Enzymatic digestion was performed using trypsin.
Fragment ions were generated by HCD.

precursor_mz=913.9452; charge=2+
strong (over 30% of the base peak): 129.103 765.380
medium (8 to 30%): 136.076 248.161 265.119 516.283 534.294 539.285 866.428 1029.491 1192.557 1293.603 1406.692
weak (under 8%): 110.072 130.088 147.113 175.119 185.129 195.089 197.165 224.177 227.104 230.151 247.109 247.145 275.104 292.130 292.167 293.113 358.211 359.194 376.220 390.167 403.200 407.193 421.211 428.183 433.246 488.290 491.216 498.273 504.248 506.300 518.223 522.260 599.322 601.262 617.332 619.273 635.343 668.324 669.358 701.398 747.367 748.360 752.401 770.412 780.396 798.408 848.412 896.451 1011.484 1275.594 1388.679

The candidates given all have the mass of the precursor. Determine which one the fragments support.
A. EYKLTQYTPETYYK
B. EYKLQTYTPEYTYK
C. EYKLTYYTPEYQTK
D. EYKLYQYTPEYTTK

Answer: C

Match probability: 99%
Peak labels:
* 129.103 = y1-H2O
* 130.088 = y1-NH3
* 136.076 = imm Y
* 147.113 = y1
* 227.104 = internal PE
* 230.151 = y2-H2O
* 248.161 = y2
* 265.119 = a2
* 275.104 = b2-H2O
* 292.130 = internal YQ
* 292.167 = internal YK
* 293.113 = b2
* 358.211 = y3-H2O
* 359.194 = y3-NH3
* 376.220 = y3
* 390.167 = internal PEY
* 403.200 = b3-H2O
* 421.211 = b3
* 428.183 = internal TYY
* 491.216 = internal YTPE
* 506.300 = a4
* 516.283 = b4-H2O
* 518.223 = internal PEYQ
* 522.260 = y4-NH3
* 534.294 = b4
* 539.285 = y4
* 617.332 = b5-H2O
* 619.273 = internal PEYQT
* 635.343 = b5
* 668.324 = y5
* 747.367 = y6-H2O
* 748.360 = y6-NH3
* 765.380 = y6
* 770.412 = a6
* 780.396 = b6-H2O
* 798.408 = b6
* 848.412 = y7-H2O
* 866.428 = y7
* 1011.484 = y8-H2O
* 1029.491 = y8
* 1192.557 = y9
* 1275.594 = y10-H2O
* 1293.603 = y10
* 1388.679 = y11-H2O
* 1406.692 = y11